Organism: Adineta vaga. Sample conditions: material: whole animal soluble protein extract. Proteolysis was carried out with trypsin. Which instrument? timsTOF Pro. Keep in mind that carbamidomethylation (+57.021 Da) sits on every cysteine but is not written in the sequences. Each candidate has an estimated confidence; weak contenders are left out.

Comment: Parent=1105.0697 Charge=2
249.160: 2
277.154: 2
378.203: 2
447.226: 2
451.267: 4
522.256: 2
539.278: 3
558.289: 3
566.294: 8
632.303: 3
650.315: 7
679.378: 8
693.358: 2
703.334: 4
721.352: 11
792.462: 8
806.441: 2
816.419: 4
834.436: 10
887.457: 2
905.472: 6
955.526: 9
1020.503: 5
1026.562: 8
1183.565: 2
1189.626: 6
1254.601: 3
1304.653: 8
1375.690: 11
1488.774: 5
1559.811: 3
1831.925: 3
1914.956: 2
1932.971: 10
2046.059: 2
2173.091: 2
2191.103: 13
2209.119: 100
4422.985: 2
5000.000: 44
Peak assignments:
mz,ion
451.267,y3 +YIR
566.294,y4 +D
679.378,y5 +L
792.462,y6 +L
955.526,y7 +Y
1026.562,y8 +A
1189.626,y9 +Y
1304.653,y10 +D
1375.690,y11 +A
1488.774,y12 +L
1559.811,y13 +A
1831.925,y16 +SGQ
1932.971,y17 +T
2046.059,y18 +L
277.154,b2 +YL
378.203,b3 +T
522.256,b5 +SG
650.315,b6 +Q
721.352,b7 +A
834.436,b8 +L
905.472,b9 +A
1020.503,b10 +D
1183.565,b11 +Y
1254.601,b12 +A
1914.956,y17-H2O
447.226,b4-H2O
632.303,b6-H2O
703.334,b7-H2O
816.419,b8-H2O
887.457,b9-H2O
249.160,a2
693.358,a7
806.441,a8
2209.119,parent
Candidate sequences:
  YLTSGQALADYAYLLDYIR (0.99)
Monoisotopic mass: 2208.1103 Da
Error: +6.6 ppm
Intensity explained: 80%
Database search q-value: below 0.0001